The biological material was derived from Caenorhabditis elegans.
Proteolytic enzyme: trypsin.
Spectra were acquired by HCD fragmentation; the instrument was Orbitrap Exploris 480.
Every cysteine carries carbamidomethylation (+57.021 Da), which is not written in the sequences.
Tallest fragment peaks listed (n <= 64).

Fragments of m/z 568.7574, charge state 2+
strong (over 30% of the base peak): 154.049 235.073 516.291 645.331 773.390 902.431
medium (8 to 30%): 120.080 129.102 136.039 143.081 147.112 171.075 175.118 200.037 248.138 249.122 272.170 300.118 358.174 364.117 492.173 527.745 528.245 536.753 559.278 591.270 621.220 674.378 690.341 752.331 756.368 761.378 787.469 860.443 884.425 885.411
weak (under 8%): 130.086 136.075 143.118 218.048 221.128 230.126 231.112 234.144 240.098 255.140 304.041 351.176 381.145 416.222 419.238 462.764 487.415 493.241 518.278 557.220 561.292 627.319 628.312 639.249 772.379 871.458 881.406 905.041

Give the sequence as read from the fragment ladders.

Charge 2+ and m/z 568.7574 put the neutral mass of the precursor at 1135.500 Da.

The y series goes from the C-terminus, and its starting value is water plus a proton (19.018):
y1 175.118: +156.100 = R
y2 272.170: +97.052 = P
y3 419.238: +147.068 = F
y4 516.291: +97.053 = P
y5 645.331: +129.040 = E
y6 773.390: +128.059 = Q
y7 902.431: +129.041 = E
Between the last y ion and the whole peptide (MH+): 234.08 = a gap consistent with M(+15.99) + S

The b series goes from the N-terminus, and its starting value is a proton (1.007):
b2 235.073: +234.066 = a gap consistent with M(+15.99) + S
b3 364.117: +129.044 = E
b4 492.173: +128.056 = Q
b5 621.220: +129.047 = E

So far the sequence reads [gap 234.066]EQEPFPR, with masses in place of the unread parts.

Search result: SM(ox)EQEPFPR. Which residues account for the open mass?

234.066 Da is SM(ox), whose residues add up to 234.067.
Calculated mass 1135.497 Da; observed 1135.500 Da.

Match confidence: 99%
What each peak is:
ion	m/z
imm F	120.08
b2-CH4SO+	171.08
y1+	175.12
b2+	235.07
y2-NH3+	255.14
y2+	272.17
b3-CH4SO+	300.12
b3+	364.12
y3+	419.24
b4+	492.17
y4+	516.29
p-CH4SO++	536.75
b5-CH4SO+	557.22
b5+	621.22
y5-H2O+	627.32
y5+	645.33
y6-NH3+	756.37
y6+	773.39
y7-H2O+	884.43
y7-NH3+	885.41
y7+	902.43